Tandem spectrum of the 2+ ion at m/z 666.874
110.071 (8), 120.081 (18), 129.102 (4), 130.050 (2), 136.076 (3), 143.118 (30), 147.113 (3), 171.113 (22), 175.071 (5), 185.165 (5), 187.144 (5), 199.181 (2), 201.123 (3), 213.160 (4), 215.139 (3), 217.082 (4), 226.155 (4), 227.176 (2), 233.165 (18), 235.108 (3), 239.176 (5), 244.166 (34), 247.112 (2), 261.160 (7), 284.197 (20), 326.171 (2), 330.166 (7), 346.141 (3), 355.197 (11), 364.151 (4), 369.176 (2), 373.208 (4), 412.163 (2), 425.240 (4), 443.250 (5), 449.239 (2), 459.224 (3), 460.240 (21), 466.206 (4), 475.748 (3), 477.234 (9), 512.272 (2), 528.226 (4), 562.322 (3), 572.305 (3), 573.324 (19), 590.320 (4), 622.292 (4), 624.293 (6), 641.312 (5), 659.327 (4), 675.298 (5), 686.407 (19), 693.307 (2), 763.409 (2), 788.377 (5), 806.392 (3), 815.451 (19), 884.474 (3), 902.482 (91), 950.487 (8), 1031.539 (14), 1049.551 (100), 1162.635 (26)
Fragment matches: 1049.55: y9, 902.48: y8, 244.17: y2, 143.12: a2, 1162.64: y10, 171.11: b2, 460.24: y4, 284.20: b3, 573.32: y5, 815.45: y7, 686.41: y6, 120.08: F immonium, 233.17: internal IF-CO, 1031.54: y9-H2O, 355.20: y3-H2O, 477.23: internal IFSE, 330.17: internal SEI, 261.16: internal IF, 443.25: internal SEIL, 217.08: internal SE, 364.15: internal FSE, 129.10: y1-H2O, 373.21: y3, 226.16: y2-H2O, 147.11: y1, 346.14: internal FSE-H2O, 235.11: internal FS, 884.47: y8-H2O, 201.12: internal LS, 199.18: internal II-CO, 227.18: internal II
Putative peptide: GIIFSEILSEPK
P(correct): 99%
Other candidates: none close
Elemental formula: C62H101N13O19 | Bonds covered: 10 of 11 | Measured neutral mass: 1331.733 Da

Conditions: Proteins were proteolysed with trypsin. MS used: Orbitrap Exploris 480.